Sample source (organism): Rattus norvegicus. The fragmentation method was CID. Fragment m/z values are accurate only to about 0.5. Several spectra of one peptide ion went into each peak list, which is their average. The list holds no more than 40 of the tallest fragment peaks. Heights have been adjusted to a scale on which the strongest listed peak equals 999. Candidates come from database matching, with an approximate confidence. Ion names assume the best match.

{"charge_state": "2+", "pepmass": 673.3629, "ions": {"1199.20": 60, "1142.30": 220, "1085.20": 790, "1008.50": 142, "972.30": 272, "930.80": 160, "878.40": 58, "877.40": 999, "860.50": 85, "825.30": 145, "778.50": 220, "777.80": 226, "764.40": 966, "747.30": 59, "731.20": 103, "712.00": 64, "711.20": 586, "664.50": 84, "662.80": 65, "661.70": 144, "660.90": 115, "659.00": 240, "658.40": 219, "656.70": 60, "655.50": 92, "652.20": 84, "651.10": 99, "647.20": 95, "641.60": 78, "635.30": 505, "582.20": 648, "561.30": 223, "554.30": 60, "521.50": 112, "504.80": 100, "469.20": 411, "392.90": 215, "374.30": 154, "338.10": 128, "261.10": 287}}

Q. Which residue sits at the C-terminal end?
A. It is lysine (K).

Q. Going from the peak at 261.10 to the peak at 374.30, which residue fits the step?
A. gap=113.20; residue=leucine or isoleucine (L/I); residue mass=113.08

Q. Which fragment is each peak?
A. y(3)+ = 261.10, y(4)+ = 374.30, y(6)+ = 635.30, y(7)+ = 764.40, y(8)+ = 877.40, y(9)+ = 1008.50, y(9)++ = 504.80, y(10)++ = 561.30, b(3)+ = 338.10, b(4)+ = 469.20, b(5)+ = 582.20, b(6)+ = 711.20, b(7)+ = 825.30, b(8)+ = 972.30, b(9)+ = 1085.20, b(10)+ = 1142.30, y(7)-NH3+ = 747.30, a(5)+ = 554.30, parent-H2O++ = 664.50, y(8)+ iso1 = 878.40

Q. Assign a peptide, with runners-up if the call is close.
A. {"E[Glu->pyro-Glu]LLMLENFIGGK": "99%"}

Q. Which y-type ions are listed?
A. y3, y4, y6, y7, y8, y9 and y10.